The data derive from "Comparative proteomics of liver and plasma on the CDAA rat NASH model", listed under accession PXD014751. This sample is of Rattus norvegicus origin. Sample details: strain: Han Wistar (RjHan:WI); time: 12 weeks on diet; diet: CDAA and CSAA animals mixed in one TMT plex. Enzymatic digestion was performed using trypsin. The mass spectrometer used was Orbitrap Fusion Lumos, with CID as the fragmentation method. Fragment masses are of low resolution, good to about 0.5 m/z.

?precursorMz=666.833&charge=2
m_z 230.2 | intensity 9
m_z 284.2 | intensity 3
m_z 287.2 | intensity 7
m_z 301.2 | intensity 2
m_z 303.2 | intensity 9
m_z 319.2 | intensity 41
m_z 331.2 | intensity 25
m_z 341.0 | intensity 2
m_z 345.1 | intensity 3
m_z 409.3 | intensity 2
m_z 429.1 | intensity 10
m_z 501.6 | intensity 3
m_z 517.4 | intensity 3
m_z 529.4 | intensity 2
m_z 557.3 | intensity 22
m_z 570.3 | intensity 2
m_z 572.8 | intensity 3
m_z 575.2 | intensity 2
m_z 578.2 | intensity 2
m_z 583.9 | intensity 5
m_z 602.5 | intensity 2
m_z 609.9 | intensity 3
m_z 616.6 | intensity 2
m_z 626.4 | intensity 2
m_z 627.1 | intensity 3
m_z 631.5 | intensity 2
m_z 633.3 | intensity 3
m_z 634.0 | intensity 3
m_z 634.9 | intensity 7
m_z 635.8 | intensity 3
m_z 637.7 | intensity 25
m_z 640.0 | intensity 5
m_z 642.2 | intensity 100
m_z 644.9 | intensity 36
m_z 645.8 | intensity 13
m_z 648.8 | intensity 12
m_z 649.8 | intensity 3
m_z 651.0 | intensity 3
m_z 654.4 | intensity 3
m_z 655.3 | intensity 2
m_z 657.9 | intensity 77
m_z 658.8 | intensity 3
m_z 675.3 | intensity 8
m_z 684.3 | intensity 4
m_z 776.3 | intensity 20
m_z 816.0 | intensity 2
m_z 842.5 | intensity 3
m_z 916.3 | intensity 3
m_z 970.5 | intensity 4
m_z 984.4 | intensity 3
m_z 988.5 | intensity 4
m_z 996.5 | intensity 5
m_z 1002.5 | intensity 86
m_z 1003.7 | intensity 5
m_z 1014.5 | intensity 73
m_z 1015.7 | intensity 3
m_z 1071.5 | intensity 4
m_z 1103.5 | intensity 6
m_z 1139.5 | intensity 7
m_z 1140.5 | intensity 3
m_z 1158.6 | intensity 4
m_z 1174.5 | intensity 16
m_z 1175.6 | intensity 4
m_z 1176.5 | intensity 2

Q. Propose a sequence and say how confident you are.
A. (+229.16)-TPETPSGDGSR
How sure: 99%

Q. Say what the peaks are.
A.
- y3-H2O+, 301.2
- a1+, 303.2
- y3+, 319.2
- b1+, 331.2
- a3+, 529.4
- b3+, 557.3
- y6+, 578.2
- p-H2O++, 657.9
- y7+, 675.3
- y8+, 776.3
- b6+, 842.5
- y10-H2O+, 984.4
- b8-H2O+, 996.5
- y10+, 1002.5
- b8+, 1014.5
- b8+ iso1, 1015.7
- b9+, 1071.5
- b10+, 1158.6

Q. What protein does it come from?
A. TRIO and F-actin binding protein (Triobp, A0ABK0LC42), residues 1648 to 1658; the same sequence is also encoded elsewhere (other genes: 1).